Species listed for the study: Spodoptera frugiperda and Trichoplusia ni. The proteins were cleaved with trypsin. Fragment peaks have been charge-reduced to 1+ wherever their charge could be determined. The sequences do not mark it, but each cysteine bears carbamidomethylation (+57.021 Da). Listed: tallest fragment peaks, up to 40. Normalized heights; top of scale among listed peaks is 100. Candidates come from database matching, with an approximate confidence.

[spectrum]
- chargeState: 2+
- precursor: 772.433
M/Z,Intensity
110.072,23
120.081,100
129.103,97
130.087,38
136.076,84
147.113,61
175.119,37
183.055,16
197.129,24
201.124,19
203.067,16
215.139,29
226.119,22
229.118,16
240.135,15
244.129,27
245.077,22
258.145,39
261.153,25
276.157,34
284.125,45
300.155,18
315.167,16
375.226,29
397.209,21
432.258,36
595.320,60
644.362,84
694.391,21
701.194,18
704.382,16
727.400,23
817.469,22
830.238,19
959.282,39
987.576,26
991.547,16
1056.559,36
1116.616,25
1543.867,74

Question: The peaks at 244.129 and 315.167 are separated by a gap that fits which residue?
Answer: They sit 71.038 apart, and that matches alanine (A) (residue mass 71.037).

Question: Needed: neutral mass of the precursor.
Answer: 1542.851 Da, the result of (m/z minus 1.00728) times 2.

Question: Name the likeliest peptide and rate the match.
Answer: KDALEGILSEIVEK (very strong)

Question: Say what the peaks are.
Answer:
ion	m/z
y1-H2O	129.103
precursor	1543.867
y1	147.113
y2-H2O	258.145
y1-NH3	130.087
b10	1056.559
y2	276.157
y3	375.226
b2	244.129
y9	987.576
y10	1116.616
b7	727.400
b2-H2O	226.119
y7	817.469
int(DAL)	300.155
b3	315.167
y6	704.382